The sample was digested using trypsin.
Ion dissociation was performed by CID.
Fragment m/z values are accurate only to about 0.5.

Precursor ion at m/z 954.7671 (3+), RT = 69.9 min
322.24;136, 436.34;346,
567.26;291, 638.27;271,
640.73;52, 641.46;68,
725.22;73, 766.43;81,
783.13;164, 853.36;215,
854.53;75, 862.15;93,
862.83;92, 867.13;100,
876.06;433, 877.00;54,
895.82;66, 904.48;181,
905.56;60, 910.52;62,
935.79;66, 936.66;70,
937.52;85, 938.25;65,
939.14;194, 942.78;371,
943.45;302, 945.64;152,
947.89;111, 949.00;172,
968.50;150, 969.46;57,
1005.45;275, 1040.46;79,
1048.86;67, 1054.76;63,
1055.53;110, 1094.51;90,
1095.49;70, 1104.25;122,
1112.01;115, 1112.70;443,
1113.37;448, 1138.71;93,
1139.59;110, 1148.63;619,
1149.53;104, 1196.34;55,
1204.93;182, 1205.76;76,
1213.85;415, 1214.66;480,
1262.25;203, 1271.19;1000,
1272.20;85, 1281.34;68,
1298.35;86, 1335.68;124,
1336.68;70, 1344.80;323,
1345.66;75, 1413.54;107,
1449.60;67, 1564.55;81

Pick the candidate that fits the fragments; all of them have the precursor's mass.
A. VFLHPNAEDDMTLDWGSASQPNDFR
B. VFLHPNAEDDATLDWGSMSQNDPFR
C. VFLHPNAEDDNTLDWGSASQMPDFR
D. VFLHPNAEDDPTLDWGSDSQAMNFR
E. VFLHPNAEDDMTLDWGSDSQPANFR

Select D (VFLHPNAEDDPTLDWGSDSQAMNFR). Ion matches (b and y): 6 for A, 5 for B, 9 for C, 27 for D and 7 for E.

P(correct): 99%
Ion assignments: 1271.19: b23++; 1148.63: b21++; 1113.37: b20++; 1112.70: y10; 876.06: b15++; 1213.85: b22++; 436.34: y3; 1344.80: b24++; 567.26: y4; 1005.45: b18++ or b9-H2O; 638.27: y5; 853.36: y7; 1262.25: b23-H2O++; 939.14: b17-H2O++; 904.48: b16++; 949.00: p-H2O+++; 783.13: b14++; 968.50: y8; 322.24: y2; 1335.68: b24-H2O++; 1104.25: b20-H2O++; 947.89: b17++; 1139.59: b21-H2O++; 1055.53: y9; 1413.54: y12; 867.13: b15-H2O++ or y23-H2O+++; 1138.71: b10; 862.83: y15++; 1094.51: y10-H2O; 766.43: y6; 1564.55: b14; 854.53: y7 isotope; 725.22: b13++; 1048.86: b19++; 1449.60: b13; 969.46: y8 isotope